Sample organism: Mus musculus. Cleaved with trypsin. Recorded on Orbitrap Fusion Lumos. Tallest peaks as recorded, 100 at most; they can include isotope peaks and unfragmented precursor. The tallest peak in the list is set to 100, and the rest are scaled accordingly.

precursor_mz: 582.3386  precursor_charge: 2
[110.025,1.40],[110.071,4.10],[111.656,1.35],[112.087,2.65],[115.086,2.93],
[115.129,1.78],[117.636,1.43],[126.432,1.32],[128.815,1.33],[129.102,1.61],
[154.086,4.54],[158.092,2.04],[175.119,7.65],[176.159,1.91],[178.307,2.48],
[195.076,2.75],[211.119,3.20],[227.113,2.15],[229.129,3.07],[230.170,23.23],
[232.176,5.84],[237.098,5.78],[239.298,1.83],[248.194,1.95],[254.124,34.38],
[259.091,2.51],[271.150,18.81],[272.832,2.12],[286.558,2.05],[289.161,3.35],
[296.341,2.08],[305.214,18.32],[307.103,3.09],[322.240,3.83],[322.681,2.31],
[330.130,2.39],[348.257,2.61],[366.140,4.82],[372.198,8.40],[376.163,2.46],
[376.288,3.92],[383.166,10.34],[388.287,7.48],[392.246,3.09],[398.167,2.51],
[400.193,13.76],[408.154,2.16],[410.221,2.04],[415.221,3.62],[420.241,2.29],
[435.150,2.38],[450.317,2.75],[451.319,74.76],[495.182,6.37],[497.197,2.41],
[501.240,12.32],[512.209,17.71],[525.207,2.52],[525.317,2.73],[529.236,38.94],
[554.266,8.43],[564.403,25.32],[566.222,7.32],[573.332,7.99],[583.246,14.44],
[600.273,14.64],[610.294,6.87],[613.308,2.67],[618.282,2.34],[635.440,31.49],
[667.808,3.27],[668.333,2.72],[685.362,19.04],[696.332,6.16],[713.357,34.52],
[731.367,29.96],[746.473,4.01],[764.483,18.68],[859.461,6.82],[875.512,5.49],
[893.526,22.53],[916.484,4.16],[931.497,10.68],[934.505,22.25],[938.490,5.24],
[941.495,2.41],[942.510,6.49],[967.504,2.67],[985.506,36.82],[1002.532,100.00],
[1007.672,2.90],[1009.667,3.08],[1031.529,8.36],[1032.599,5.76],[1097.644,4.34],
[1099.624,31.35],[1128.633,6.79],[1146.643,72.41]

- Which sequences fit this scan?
  NREEAIK(tmtpro), firm, 99%

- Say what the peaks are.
  imm. R-NH3	112.087
b2-NH3	254.124
b2	271.150
intact tag	305.214
int. EEA	330.130
a3	372.198
b3-NH3	383.166
b3	400.193
y1	451.319
a4	501.240
b4-NH3	512.209
y6^2+	525.317
b4	529.236
y2	564.403
precursor-H2O^2+	573.332
b5	600.273
y3	635.440
a6	685.362
b6-NH3	696.332
b6	713.357
y4-H2O	746.473
y4	764.483
y5-H2O	875.512
y5	893.526
y6-NH3	1032.599